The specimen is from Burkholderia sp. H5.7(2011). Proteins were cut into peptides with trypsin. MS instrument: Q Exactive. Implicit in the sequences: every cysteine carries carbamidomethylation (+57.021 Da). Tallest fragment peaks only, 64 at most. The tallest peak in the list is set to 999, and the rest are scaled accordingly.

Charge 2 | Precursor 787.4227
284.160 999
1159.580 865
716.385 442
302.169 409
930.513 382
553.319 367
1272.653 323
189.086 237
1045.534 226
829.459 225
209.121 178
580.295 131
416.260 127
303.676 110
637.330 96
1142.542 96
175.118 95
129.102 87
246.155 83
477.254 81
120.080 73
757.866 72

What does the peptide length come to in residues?
Residue count: 14.

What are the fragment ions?
* 284.16 = b3-H2O
* 1159.58 = y10
* 716.39 = y6
* 302.17 = b3
* 930.51 = y8
* 553.32 = y5
* 189.09 = b2
* 1045.53 = y9
* 829.46 = y7
* 580.30 = y10^2
* 416.26 = y4
* 175.12 = y1
* 246.16 = y2

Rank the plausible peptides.
STLINDTLYHAVAR
Est. probability: 99%

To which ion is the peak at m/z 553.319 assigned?
At m/z 553.319: y5, corresponding to the last 5 residues (HAVAR), charge 1+.

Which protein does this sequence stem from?
UvrABC system protein A (uvrA, A0AAX2RNA4, Burkholderia cepacia), residues 659 to 672; it is shared, with other genes numbering 1.

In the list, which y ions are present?
y1, y2, y4, y5, y6, y7, y8, y9 and y10.

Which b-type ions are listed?
b2 and b3.